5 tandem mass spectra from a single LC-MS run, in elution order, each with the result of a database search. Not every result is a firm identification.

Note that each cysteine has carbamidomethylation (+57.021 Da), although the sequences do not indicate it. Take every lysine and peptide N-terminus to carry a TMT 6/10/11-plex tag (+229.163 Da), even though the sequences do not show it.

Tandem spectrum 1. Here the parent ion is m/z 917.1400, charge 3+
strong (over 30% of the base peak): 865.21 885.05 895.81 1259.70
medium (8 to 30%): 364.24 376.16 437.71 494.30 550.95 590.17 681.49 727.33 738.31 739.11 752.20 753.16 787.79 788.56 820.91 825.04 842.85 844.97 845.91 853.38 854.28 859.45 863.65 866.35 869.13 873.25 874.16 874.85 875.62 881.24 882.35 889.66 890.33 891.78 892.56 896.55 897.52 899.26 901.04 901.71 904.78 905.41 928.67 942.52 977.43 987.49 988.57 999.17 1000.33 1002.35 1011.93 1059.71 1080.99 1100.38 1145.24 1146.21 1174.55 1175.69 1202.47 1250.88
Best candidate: VNFHFILFNN[Deamidated]VDGHLYELDGR [35%]; or VNFHFILFNNVDGHLYELDGR at M+1 [30%]; or VNFHFILFN[Deamidated]NVDGHLYELDGR [25%]
Protein: Ubiquitin carboxyl-terminal hydrolase isozyme L1 (UCHL1, P09936)
Ions assigned for the leading candidate: 1259.70 = b19++ | 865.21 = y7 | 752.20 = y6 | 845.91 = b12++ | 1174.55 = y10 | 437.71 = b5++ | 874.16 = b5 or b13++ | 987.49 = b6 | 681.49 = b9++ | 494.30 = b6++ | 1100.38 = b7 | 364.24 = b4++ | 1080.99 = b16++ or y18++ | 1002.35 = y8 | 1175.69 = y10 13C | 727.33 = b4 | 866.35 = y7 13C | 590.17 = b3 | 753.16 = y6 13C | 988.57 = b6 13C | 1011.93 = y17++

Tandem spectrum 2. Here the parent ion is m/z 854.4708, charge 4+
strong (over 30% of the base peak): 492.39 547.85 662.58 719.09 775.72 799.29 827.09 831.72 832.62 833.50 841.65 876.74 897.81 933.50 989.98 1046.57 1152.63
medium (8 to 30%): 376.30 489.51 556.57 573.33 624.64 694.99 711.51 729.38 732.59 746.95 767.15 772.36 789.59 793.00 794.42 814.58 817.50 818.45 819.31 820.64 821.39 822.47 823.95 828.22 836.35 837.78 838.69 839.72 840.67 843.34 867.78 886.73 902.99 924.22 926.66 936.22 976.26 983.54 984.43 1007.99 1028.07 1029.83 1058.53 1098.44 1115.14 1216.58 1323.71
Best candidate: NLSSDDAN[Deamidated]VLVWHALLLPDQPPYHLK [40%]; or N[Deamidated]LSSDDANVLVWHALLLPDQPPYHLK [30%]
Ions assigned for the leading candidate: 775.72 = y11++ | 1046.57 = b17++ | 662.58 = y9++ | 989.98 = b16++ | 933.50 = b15++ | 1152.63 = b19++ | 876.74 = b14++ | 492.39 = y6++ | 719.09 = y10++ | 841.65 = b13++ | 886.73 = y5 | 936.22 = y14++ | 983.54 = y6 | 376.30 = y1 | 867.78 = y13++ | 489.51 = y2 | 556.57 = y7++ | 789.59 = y4 | 843.34 = b6-H2O | 772.36 = y4-NH3 | 624.64 = y14+++ | 984.43 = y6 13C | 729.38 = b5-NH3 | 1323.71 = y9 | 1216.58 = b20++

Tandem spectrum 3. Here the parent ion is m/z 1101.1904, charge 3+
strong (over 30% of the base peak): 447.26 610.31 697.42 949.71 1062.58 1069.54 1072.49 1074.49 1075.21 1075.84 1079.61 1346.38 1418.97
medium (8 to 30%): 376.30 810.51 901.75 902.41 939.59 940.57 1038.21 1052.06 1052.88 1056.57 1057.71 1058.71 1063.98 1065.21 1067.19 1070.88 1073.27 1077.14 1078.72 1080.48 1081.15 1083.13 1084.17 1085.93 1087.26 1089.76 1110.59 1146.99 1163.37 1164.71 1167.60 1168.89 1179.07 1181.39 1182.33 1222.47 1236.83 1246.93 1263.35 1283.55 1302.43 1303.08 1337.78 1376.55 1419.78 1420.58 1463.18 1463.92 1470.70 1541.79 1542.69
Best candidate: FDENDVITCFANFESDEVELSYAK at M+1 [40%]; or FDENDVITCFAN[Deamidated]FESDEVELSYAK [35%]
Ions assigned for the leading candidate: 1062.58 = b7 | 1346.38 = b21++ | 697.42 = y4 | 1069.54 = y16++ | 610.31 = y3 | 1418.97 = b22-H2O++ | 447.26 = y2 | 939.59 = y6 | 376.30 = y1 | 1058.71 = b16-H2O++ | 1542.69 = b11 13C | 1303.08 = b20++ | 902.41 = b13++ | 1541.79 = b11 | 1470.70 = b10 | 810.51 = y5 | 1167.60 = y8 | 940.57 = y6 13C | 1283.55 = y20++

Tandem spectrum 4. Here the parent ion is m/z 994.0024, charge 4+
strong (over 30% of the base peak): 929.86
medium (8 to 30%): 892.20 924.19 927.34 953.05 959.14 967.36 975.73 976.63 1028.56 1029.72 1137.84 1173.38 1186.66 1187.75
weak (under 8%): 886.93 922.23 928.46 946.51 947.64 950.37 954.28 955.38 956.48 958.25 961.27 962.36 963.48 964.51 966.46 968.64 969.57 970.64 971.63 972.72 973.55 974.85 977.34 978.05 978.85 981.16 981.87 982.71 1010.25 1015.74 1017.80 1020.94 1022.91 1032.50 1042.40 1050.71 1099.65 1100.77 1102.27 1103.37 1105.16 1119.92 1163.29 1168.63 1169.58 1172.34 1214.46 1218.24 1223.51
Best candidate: YPQAVFLEVDVHQCQGTAATNNISATPTFLFFR at M+1 [15%]; or YPQAVFLEVDVHQ[Deamidated]CQGTAATNNISATPTFLFFR [15%]; or YPQAVFLEVDVHQCQ[Deamidated]GTAATNNISATPTFLFFR [15%]; or YPQ[Deamidated]AVFLEVDVHQCQGTAATNNISATPTFLFFR [10%]
Ions assigned for the leading candidate: 1186.66 = y10 | 927.34 = y7 | 975.73 = y26+++ | 1028.56 = y8 | 1173.38 = y21++ | 1187.75 = y10 13C | 1029.72 = y8 13C | 1099.65 = y9 | 928.46 = y7 13C | 1100.77 = y9 13C

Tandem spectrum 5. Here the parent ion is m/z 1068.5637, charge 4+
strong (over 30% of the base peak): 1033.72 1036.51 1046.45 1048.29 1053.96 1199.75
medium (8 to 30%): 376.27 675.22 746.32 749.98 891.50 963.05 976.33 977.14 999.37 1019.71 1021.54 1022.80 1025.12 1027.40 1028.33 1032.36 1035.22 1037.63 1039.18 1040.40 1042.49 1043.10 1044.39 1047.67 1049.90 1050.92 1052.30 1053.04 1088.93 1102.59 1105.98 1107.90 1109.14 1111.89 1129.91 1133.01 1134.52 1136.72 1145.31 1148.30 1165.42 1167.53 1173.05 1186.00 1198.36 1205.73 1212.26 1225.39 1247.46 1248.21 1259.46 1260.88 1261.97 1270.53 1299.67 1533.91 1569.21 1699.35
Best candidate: M[Oxidation]LVVLLQANRDPDAGIDEAQVEQDAQ[Deamidated]ALFQAGELK [30%]; or M[Oxidation]LVVLLQANRDPDAGIDEAQ[Deamidated]VEQDAQALFQAGELK [25%]; or M[Oxidation]LVVLLQANRDPDAGIDEAQVEQ[Deamidated]DAQALFQAGELK [25%]
Ions assigned for the leading candidate: 1199.75 = a9 or b31+++ | 1033.72 = b17++ | 1053.96 = y27+++ | 1134.52 = y8 | 675.22 = y4 | 749.98 = b11++ | 1198.36 = b20++ | 746.32 = y5 | 1025.12 = b17-H2O++ | 1021.54 = y7 | 1205.73 = y9 | 891.50 = b14++ | 376.27 = y1 | 1042.49 = b7 | 1699.35 = b29++ | 1569.21 = b27++ | 1247.46 = b21++ | 1533.91 = b26++ | 976.33 = b16++

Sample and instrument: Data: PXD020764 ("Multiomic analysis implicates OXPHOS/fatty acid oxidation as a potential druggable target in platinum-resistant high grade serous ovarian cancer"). The biological source of the sample is Homo sapiens. Paired high grade serous ovarian cancer cell lines taken from three patients before and after acquiring platinum resistance were treated with carboplatin (8 and 24 hours) or vehicle, in biological triplicate, and profiled by multiomics to find pathways linked to resistance. These runs are the acetylome of the cell lines, multiplexed as six TMT-10plex groups, each with a pooled bridge channel. The sample: material: cells; health: high grade serous ovarian cancer; extract: acetyl-lysine peptide enrichment (acetylome); multiplexed conditions: cell line pairs (platinum-sensitive and resistant), carboplatin 8 h, 24 h or vehicle, plus bridge channel. Proteins were proteolysed with trypsin. Run on Orbitrap Fusion, fragmented with CID. MS2 resolution: low (0.5 m/z tolerance).